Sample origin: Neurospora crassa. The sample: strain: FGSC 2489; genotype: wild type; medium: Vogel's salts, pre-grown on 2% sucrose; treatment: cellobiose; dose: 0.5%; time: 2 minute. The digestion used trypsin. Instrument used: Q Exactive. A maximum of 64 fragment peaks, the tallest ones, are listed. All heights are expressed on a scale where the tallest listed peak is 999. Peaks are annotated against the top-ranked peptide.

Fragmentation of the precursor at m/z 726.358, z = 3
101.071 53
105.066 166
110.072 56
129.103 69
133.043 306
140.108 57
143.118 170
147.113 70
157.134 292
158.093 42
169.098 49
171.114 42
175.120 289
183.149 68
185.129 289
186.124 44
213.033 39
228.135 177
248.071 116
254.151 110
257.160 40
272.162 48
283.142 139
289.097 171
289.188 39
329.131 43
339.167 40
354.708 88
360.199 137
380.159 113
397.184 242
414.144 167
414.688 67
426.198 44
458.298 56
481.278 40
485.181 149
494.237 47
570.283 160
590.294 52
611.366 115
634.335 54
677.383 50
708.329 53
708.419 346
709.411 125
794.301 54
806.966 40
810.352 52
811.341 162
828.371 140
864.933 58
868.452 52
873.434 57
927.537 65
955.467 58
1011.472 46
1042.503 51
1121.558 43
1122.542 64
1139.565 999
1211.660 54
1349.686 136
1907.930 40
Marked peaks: y1 (147.113); y5 (611.366); y6 (708.419); y6 2+ (354.708); y7 (868.452); y8 (955.467); y9 (1042.503); y10 (1139.565); y10 2+ (570.283); y12 (1349.686); y16 2+ (873.434); b2 (185.129); b3 (272.162); b8 (828.371); y1-H2O (129.103); y10-H2O (1121.558); y10-NH3 (1122.542); y16-NH3 2+ (864.933); b3-H2O (254.151); b8-H2O (810.352); b8-NH3 (811.341); a2 (157.134); internal-PA (169.098); internal-SC[+57.0215] (248.071); internal-PAN (283.142); internal-C[+57.0215]PA (329.131); internal-PANN (397.184); internal-PANNP (494.237); imm. C(cam) (133.043)
Peptide call: LASC[+57.0215]PANNPLPSSC[+57.0215]PPNRPK [99%]
Chemical formula: C91H149N29O29S2; Protein's organism: Neurospora crassa; Neutral mass: 2176.052 Da